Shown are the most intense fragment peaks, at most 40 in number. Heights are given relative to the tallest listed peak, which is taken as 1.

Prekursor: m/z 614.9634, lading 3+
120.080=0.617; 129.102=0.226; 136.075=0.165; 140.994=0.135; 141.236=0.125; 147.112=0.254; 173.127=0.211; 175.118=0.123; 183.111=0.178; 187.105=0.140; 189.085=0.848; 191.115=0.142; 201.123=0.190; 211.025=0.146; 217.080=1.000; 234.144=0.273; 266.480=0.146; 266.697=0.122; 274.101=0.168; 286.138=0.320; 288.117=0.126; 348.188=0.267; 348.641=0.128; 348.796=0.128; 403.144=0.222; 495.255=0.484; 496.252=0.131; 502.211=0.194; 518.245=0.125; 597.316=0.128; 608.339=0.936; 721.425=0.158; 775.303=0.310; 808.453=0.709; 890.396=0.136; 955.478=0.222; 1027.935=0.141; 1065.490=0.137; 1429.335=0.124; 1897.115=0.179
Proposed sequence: SEADVASDLM[+15.9949]SILFNSK
Probability: 0.99
Modifications: oxidation on M10
Monoisotopic mass: 1841.8717 Da
Error: -1.8 ppm
Matched intensity: 75%
Bonds covered: 13 of 16
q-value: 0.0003
Species: Marchantia polymorpha
Explained peaks: Imm-F (120.080), y1-H2O (129.102), y1 (147.112), SI-CO internal (173.127), SI-H2O internal (183.111), a2 (189.085), SI internal (201.123), b2 (217.080), y2 (234.144), ASD internal (274.101), ADV internal (286.138), b3 (288.117), y3 (348.188), b4 (403.144), y4 (495.255), b5 (502.211), y5 (608.339), y6 (721.425), b8 (775.303), y7 (808.453), y8 (955.478)

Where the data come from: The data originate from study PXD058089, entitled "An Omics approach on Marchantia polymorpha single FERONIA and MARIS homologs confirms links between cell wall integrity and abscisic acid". Organism of origin: Marchantia polymorpha. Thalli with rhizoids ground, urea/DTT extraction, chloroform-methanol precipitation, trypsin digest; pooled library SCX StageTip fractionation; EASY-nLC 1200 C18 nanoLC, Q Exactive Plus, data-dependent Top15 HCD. The protein sample was treated with trypsin for digestion. Instrument: Q Exactive Plus, HCD.